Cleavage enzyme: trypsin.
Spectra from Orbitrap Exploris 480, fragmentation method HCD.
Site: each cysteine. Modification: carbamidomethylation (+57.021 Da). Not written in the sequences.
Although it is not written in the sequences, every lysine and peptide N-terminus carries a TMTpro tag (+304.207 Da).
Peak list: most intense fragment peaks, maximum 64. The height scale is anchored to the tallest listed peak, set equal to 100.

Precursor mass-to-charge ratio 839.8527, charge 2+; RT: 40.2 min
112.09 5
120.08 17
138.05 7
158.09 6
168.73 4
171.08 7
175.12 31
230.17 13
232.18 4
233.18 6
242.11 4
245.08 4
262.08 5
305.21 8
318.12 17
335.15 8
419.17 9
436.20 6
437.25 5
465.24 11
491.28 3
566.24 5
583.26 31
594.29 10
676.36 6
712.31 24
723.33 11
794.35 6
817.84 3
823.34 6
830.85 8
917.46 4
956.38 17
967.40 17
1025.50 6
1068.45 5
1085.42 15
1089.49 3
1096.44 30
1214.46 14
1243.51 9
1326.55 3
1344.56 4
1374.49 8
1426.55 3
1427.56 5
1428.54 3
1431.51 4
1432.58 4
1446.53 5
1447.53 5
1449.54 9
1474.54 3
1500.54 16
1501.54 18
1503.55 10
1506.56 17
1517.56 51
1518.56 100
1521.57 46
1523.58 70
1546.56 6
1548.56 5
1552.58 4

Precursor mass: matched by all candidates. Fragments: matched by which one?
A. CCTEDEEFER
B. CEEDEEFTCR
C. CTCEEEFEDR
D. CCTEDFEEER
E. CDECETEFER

B fits best. Number of matched b and y ions: 3 for A, 15 for B, 3 for C, 3 for D and 3 for E.

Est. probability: 99%
Interpreted peaks: 583.26 (y4), 175.12 (y1), 1096.44 (b6), 712.31 (y5), 967.40 (b5), 956.38 (y7), 318.12 (y2-NH3), 120.08 (immonium F), 1085.42 (y8), 1214.46 (y9), 465.24 (b1), 723.33 (b3), 594.29 (b2), 1243.51 (b7), 419.17 (y3-NH3), 830.85 (precursor-H2O++), 305.21 (intact tag), 335.15 (y2), 158.09 (y1-NH3), 436.20 (y3), 823.34 (y6-H2O), 437.25 (a1), 1068.45 (a6), 566.24 (y4-NH3), 112.09 (immonium R-NH3), 1344.56 (b8), 1326.55 (b8-H2O)